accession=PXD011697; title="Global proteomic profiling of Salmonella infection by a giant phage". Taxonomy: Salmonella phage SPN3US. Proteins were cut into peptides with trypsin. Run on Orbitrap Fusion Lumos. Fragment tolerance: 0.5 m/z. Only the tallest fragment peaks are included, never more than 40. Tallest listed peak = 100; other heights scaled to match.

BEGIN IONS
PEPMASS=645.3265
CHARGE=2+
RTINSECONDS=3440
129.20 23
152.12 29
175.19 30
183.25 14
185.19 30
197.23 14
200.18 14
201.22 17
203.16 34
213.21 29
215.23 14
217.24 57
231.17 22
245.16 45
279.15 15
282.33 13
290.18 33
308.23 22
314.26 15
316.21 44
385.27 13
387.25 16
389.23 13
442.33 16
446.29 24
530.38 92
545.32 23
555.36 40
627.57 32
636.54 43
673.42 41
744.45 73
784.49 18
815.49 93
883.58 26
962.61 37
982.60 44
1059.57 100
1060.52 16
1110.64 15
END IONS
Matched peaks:
175.19  y1 +R
446.29  y4 +AAE
545.32  y5 +V
673.42  y6 +Q
744.45  y7 +A
815.49  y8 +A
962.61  y9 +F
1059.57  y10 +P
530.38  y10++
231.17  b2 +[+42.0106]-ST
213.21  b2-H2O
203.16  a2
636.54  precursor-H2O++
1060.52  y10 isotope
Putative peptide: [+42.0106]-STPFAAQVAAER, probability 80%